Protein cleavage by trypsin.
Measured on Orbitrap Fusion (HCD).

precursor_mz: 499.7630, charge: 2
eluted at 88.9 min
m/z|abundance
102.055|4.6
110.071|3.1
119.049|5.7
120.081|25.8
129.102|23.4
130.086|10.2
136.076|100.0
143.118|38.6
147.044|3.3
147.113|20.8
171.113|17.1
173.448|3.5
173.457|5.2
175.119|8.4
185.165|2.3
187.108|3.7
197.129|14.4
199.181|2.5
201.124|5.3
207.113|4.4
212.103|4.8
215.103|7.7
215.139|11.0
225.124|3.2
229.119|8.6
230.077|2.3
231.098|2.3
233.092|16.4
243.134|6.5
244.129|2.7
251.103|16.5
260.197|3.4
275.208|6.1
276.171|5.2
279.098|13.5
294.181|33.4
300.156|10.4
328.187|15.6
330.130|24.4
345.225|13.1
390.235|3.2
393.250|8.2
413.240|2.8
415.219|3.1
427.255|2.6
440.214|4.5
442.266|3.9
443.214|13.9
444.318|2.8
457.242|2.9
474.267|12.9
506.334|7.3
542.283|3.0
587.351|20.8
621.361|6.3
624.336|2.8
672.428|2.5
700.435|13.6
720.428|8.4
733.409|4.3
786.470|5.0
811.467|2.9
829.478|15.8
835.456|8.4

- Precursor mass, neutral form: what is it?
  The calculation (m/z − 1.00728) × 2 returns 997.511 Da.

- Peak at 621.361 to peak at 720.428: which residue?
  Observed difference: 99.067. Matching residue: valine (V). Residue mass: 99.068.

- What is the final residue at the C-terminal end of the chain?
  Lysine, written K.

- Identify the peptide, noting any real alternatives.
  1. YDVDLVFK (confidence 99%)

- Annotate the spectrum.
  Imm-F	120.08
y1-H2O	129.10
y1-NH3	130.09
Imm-Y	136.08
y1	147.11
a2	251.10
y2-H2O	276.17
b2	279.10
y2	294.18
internal VDL	328.19
internal DVD	330.13
y3	393.25
internal VDLV	427.26
internal DVDL	443.21
y4	506.33
y5	621.36
y6	720.43
y7	835.46